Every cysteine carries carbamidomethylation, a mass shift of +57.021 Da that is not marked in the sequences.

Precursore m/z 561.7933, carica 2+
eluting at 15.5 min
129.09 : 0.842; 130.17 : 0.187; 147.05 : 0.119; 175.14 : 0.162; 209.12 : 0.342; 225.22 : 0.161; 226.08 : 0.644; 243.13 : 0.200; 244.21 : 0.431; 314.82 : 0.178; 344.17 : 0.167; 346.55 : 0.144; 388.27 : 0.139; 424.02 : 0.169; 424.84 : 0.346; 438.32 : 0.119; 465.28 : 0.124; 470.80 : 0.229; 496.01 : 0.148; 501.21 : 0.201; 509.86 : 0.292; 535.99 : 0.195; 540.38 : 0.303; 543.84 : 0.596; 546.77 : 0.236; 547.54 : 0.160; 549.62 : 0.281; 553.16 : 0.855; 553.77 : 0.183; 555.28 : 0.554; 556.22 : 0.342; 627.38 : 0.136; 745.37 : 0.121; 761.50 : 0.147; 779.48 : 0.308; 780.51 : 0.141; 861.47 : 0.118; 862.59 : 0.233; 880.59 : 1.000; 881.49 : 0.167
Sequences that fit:
1. NKTYDLGSPK - 99%
Mods: none | Monoisotopic mass: 1121.5717 Da | Mass error: +0.3 ppm | Bond coverage: 6 of 9 | From protein: Endolytic murein transglycosylase (mltG, A0A1P8QKY2) | Organism: Methylorubrum extorquens | Precursor neutral mass: 1121.572 Da | Residues whose order the peaks leave open: N1-K2, Y4-D5, G7-S8
Peak identities: 129.09 (y1-H2O), 147.05 (y1), 225.22 (b2-H2O), 226.08 (y2-H2O or b2-NH3), 243.13 (b2), 244.21 (y2), 344.17 (b3), 388.27 (y4), 501.21 (y5), 553.16 (precursor-H2O^2), 779.48 (y7), 780.51 (y7 13C), 861.47 (b8-H2O), 880.59 (y8), 881.49 (y8 13C)

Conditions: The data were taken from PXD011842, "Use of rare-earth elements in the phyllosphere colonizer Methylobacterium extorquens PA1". Species of origin: Methylorubrum extorquens PA1. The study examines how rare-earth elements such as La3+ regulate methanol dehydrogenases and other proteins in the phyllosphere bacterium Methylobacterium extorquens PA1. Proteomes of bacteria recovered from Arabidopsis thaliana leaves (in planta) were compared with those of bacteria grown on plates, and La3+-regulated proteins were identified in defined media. The protease used was trypsin. Data were collected with HCD fragmentation on Orbitrap Fusion. MS2 resolution: low (0.5 m/z tolerance).